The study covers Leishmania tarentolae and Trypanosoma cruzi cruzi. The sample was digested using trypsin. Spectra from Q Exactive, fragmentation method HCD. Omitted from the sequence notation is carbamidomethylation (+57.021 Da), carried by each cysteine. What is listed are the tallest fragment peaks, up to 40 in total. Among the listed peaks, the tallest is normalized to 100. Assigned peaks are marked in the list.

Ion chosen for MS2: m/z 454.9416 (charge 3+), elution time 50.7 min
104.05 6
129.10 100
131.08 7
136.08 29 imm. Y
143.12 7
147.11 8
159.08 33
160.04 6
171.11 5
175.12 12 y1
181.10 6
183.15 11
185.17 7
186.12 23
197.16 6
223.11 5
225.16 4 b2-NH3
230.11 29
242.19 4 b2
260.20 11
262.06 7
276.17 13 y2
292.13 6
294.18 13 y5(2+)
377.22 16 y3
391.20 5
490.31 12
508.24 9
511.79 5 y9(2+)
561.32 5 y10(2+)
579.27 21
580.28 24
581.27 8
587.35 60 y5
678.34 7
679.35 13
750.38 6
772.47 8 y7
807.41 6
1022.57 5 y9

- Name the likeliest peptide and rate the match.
  KLVSYGKPLTTR
Certainty: 0.99
Next best: none
Further peaks fit a co-eluting peptide: TGAVAMMAR, charge 2, m/z 454.23; its peaks: b2 159.08, b3 230.11, y4 508.24, y5 579.27, y6 678.34